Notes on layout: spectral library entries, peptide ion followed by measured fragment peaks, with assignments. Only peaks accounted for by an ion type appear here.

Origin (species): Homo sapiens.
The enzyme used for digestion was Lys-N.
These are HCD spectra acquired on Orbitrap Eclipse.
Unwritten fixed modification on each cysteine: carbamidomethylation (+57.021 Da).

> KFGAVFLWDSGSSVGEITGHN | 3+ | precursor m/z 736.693
(120.0806,50) immonium F
(159.0915,51) immonium W
(195.0870,14) int. GH
(228.1335,7) int. GAV
(270.1179,27) y2
(296.1332,7) int. TGH
(302.1128,10) int. WD
(327.1409,22) y3
(375.2036,8) int. FGAV
(404.2297,7) b4
(428.1875,37) y4
(503.3013,19) b5
(541.2708,26) y5
(567.2930,10) b10-H2O^2
(650.3608,27) b6
(670.3207,15) y6
(709.3283,10) y7-H2O
(710.3186,8) y7-NH3
(727.3347,100) y7
(763.4468,47) b7
(826.3981,23) y8
(913.4286,17) y9
(949.5428,17) b8
(1000.4627,8) y10
(1064.5459,19) b9
(1144.5242,7) y12
(1151.5991,7) b10
(1208.5964,6) b11
(1241.5342,6) y13-H2O
(1259.5569,7) y13
(1364.6573,9) b13-H2O
Confidence in the match: very high, 99%